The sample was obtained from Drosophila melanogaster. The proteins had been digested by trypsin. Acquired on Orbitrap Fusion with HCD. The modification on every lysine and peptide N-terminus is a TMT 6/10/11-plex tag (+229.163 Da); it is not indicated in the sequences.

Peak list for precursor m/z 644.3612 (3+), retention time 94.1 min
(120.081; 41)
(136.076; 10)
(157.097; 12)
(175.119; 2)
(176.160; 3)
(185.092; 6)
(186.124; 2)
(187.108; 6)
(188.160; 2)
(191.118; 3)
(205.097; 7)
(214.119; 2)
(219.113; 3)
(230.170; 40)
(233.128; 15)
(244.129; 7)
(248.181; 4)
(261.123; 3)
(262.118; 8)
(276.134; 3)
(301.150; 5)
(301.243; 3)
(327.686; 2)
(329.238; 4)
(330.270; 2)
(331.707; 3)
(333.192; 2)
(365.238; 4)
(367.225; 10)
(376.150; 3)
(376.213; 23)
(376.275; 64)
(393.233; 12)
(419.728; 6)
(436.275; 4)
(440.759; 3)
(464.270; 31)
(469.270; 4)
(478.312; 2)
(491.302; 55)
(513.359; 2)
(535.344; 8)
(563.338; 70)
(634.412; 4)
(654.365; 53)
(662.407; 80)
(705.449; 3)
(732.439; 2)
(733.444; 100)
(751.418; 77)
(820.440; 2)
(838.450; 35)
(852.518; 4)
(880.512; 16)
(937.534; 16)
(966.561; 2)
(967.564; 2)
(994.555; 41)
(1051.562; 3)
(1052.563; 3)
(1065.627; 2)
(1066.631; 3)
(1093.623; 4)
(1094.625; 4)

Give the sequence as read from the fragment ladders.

The precursor at m/z 644.3612 with charge 3+ has a neutral mass of 1930.062 Da.

y series, reading in from the C-terminus, initial value water plus a proton (19.018):
y1 376.275: +357.257 = K(+229.16)
y2 491.302: +115.027 = D
y3 654.365: +163.063 = Y
y4 751.418: +97.053 = P
y5 838.450: +87.032 = S
y(n) 1051.562: +213.112 = possibly G + R, or N + V
From the end of the y ladder to the whole peptide (MH+): 879.51 = a gap, not read here

b-ion series, N-terminus onward, starting at 1.007 (a proton):
b1 393.233: +392.226 = Y with the terminal +229.16
b2 464.270: +71.037 = A
b3 563.338: +99.068 = V
b4 662.407: +99.069 = V
b5 733.444: +71.037 = A
b6 880.512: +147.068 = F
b7 937.534: +57.022 = G
b8 994.555: +57.021 = G
b9 1093.623: +99.068 = V

YAVVAFGGVSPYDK, calculated mass 1930.061 Da, is the peptide that was matched.

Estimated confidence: near certain, 99%
Annotated peaks:
b5 733.44
b4 662.41
y4 751.42
b3 563.34
y1 376.28
y2 491.30
y3 654.37
immonium F 120.08
b8 994.56
cleaved tag 230.17
y5 838.45
b2 464.27
y4++ 376.21
b7 937.53
b6 880.51
int. PY-CO 233.13
b1 393.23
int. GV 157.10
immonium Y 136.08
a3 535.34
int. FGG 262.12
int. FG 205.10
int. GVS 244.13
int. VS 187.11
int. SP 185.09
y5++ 419.73
int. GGVS 301.15
a6 852.52
a2 436.28
a1 365.24
a4 634.41
b9 iso1 1094.63
b9 1093.62
a5 705.45
int. PY 261.12
y8 iso1 1052.56
int. AF 219.11
int. AF-CO 191.12
y8 1051.56
int. PYD 376.15
int. AFG 276.13
a9 1065.63
y3++ 327.69
a8 iso1 967.56
y5-H2O 820.44
a8 966.56
int. GGV 214.12